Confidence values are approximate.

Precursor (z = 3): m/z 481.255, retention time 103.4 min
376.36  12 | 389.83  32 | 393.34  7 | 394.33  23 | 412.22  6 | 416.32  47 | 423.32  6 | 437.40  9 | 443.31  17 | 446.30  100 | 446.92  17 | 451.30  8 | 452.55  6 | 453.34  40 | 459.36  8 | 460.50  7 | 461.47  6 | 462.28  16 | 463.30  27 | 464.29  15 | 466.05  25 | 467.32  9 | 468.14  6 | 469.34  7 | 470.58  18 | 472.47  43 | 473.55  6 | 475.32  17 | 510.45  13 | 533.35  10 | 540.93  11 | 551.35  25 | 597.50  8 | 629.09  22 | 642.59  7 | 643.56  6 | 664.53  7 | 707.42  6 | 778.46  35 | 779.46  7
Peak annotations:
| m/z | ion |
|---|---|
| 423.32 | y3 |
| 551.35 | y5 |
| 664.53 | y6 |
| 707.42 | b5 |
| 778.46 | b6 |
| 389.83 | b6++ |
| 446.30 | b7++ |
| 510.45 | b9++ |
| 462.28 | y4-H2O |
| 416.32 | b2-H2O |
| 437.40 | b7-H2O++ |
| 475.32 | precursor-H2O+++ |
| 779.46 | b6 isotope |
Best hit: [+229.1629]-FGMAAALAGTM[+15.9949]R (confidence 90%)
Explained intensity: 46%
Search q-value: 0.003
Organism: Homo sapiens
Measured neutral mass: 1440.743 Da

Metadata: The sample derives from Homo sapiens. Protease for the digest: trypsin. The mass spectrometer used was Orbitrap Fusion Lumos, with CID as the fragmentation method. Fragment masses are of low resolution, good to about 0.5 m/z.